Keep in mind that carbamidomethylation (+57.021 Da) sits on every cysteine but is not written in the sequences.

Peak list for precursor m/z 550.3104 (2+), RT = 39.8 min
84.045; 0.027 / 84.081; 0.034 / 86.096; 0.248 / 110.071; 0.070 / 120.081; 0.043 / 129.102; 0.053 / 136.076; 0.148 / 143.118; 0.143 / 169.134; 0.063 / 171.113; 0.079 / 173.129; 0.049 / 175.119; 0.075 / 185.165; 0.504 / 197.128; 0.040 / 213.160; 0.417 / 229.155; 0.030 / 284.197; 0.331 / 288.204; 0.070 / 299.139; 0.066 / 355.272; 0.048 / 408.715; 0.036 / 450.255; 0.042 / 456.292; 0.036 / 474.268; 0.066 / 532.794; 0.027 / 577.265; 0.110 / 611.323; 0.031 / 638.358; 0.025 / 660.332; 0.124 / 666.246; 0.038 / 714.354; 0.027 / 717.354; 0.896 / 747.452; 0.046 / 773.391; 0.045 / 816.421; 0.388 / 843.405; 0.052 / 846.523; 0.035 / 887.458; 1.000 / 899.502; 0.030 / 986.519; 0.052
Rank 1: LVAVGGEGEIR, 99%
Modified residues: none
Monoisotopic mass: 1098.6033 Da
Matched intensity: 79%
Bonds covered: 8 of 10
Source protein: Transcription initiation factor TFIID subunit TAF5 (TAF5, S8FCN0)
Measured neutral mass: 1098.606 Da
Peaks accounted for: [(175.119, "y1+"), (288.204, "y2+"), (474.268, "y4+"), (660.332, "y6+"), (717.354, "y7+"), (816.421, "y8+"), (408.715, "y8++"), (887.458, "y9+"), (986.519, "y10+"), (213.160, "b2+"), (284.197, "b3+"), (185.165, "a2+"), (143.118, "internal-VA-CO"), (171.113, "internal-VA"), (84.045, "immonium E-H2O"), (86.096, "immonium L/I")]

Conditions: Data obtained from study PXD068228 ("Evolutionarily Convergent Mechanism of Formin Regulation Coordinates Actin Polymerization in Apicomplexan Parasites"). The origin of the sample is Toxoplasma gondii ME49. The digestion used trypsin. Instrument: Orbitrap Eclipse.